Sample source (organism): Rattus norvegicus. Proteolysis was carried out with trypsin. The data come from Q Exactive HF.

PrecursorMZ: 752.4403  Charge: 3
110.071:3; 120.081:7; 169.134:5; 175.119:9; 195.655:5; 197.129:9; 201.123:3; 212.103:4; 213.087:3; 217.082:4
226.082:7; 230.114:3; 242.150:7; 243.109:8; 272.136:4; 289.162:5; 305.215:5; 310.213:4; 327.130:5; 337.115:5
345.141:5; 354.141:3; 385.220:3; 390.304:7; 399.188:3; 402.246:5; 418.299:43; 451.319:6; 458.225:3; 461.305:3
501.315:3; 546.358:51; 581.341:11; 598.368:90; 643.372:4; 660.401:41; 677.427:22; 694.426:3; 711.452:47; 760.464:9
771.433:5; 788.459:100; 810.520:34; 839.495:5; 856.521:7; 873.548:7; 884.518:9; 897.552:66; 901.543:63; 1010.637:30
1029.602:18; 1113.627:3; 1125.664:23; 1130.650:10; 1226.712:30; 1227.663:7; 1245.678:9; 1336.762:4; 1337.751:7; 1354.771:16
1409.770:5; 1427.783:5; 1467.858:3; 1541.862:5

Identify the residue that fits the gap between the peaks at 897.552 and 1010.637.
The distance between the peaks is 113.085, which fits the residue mass of leucine or isoleucine (L/I), 113.084.

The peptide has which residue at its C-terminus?
Arginine (R).

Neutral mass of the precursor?
2254.299 Da; that is (m/z − 1.00728) times 3.

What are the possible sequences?
[+304.2071]-IQNQLQTDLSVIPVINR (confidence 99%)

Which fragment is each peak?
788.459 = b4 | 598.368 = y5 | 897.552 = y8 | 901.543 = b5 | 546.358 = b2 | 711.452 = y6 | 418.299 = b1 | 660.401 = b3 | 810.520 = y7 | 1010.637 = y9 | 1226.712 = y11 | 1125.664 = y10 | 1029.602 = b6 | 1354.771 = y12 | 581.341 = y5-NH3 | 1130.650 = b7 | 1245.678 = b8 | 175.119 = y1 | 760.464 = a4 | 884.518 = b5-NH3 | 197.129 = internal PV | 243.109 = internal QN | 242.150 = internal QL | 1227.663 = b8-H2O | 1337.751 = y12-NH3 | 873.548 = a5 | 390.304 = a1 | 771.433 = b4-NH3 | 345.141 = internal QTD | 402.246 = y3 | 305.215 = whole tag | 169.134 = internal PV-CO | 1427.783 = b10-H2O | 327.130 = internal QTD-H2O | 289.162 = y2 | 272.136 = y2-NH3 | 1336.762 = y12-H2O | 310.213 = internal VIP | 217.082 = internal TD | 643.372 = b3-NH3 | 212.103 = internal QT-H2O | 230.114 = internal QT | 1113.627 = b7-NH3 | 458.225 = internal LQTD | 201.123 = internal LS | 501.315 = y4 | 694.426 = y6-NH3 | 385.220 = y3-NH3 | 1467.858 = y13